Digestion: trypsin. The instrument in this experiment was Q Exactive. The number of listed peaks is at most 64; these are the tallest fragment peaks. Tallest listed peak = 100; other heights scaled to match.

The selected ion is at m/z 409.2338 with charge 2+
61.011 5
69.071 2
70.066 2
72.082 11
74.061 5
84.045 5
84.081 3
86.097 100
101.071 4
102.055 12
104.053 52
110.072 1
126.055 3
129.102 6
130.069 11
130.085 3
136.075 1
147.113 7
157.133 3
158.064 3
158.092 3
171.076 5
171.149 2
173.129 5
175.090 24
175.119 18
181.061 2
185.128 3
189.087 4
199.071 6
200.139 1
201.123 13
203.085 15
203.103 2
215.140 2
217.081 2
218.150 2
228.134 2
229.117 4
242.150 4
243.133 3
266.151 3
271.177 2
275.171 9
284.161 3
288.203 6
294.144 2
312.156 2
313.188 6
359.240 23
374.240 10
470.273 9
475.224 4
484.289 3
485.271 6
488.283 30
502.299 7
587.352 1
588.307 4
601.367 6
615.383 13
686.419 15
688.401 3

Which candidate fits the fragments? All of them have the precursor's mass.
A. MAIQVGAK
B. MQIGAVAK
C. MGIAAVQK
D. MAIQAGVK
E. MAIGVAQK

A, MAIQVGAK.

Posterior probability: 99%
Peak identities: {"147.113": "y1 +K", "218.150": "y2 +A", "275.171": "y3 +G", "374.240": "y4 +V", "502.299": "y5 +Q", "615.383": "y6 +I", "686.419": "y7 +A", "203.085": "b2 +MA", "129.102": "y1-18", "130.085": "y1-17", "200.139": "y2-18", "201.123": "y2-17", "485.271": "y5-17", "175.090": "a2", "157.133": "int AI-28", "185.128": "int AI", "228.134": "int QV", "242.150": "int IQ", "313.188": "int AIQ", "72.082": "imm V", "84.045": "imm Q-17", "84.081": "imm K-17", "86.097": "imm L/I", "101.071": "imm Q", "104.053": "imm M"}
Looks chimeric with: ESIEALR (2+), giving y1 175.119, b2 217.081, y2 288.203, y3 359.240, y4 488.283, y5 601.367, y6 688.401